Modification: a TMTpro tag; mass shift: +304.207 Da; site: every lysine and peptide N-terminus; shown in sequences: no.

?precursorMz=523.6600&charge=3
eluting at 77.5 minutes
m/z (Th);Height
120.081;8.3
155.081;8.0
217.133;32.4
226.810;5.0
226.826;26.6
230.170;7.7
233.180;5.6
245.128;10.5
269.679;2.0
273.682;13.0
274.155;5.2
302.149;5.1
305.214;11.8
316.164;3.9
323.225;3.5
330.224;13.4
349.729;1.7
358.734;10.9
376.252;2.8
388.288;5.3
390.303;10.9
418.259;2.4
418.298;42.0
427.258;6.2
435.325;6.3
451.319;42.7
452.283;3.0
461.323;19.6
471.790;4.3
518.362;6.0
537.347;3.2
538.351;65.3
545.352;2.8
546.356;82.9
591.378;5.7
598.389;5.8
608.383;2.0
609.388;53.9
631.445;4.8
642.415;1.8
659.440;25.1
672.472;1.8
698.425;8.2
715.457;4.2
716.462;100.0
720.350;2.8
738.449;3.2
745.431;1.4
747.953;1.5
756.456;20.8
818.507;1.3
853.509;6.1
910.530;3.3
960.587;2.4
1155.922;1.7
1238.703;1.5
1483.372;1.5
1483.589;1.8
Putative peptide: IQLGPFASK
Confidence in the match: near certain
Also possible: none in contention
Modified residues: only the fixed ones; Chemical formula: C61[13C]14H123N13[15N]4O18; Theoretical neutral mass: 1567.9583 Da; Backbone bonds with an ion: 8 of 8; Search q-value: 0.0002; Precursor neutral mass: 1567.958 Da; Residues whose order the peaks leave open: none
Fragment ions:
  451.319 y1
  538.351 y2
  269.679 y2^2
  609.388 y3
  756.456 y4
  853.509 y5
  427.258 y5^2
  910.530 y6
  418.298 b1
  546.356 b2
  659.440 b3
  716.462 b4
  960.587 b6
  591.378 y3-18
  738.449 y4-18
  642.415 b3-17
  390.303 a1
  518.362 a2
  631.445 a3
  155.081 internal GP
  217.133 internal PF-28
  245.128 internal PF
  302.149 internal GPF
  316.164 internal PFA
  120.081 immonium F
  305.214 tag ion

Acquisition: The proteins were cleaved with trypsin. Data were collected on Orbitrap Fusion Lumos.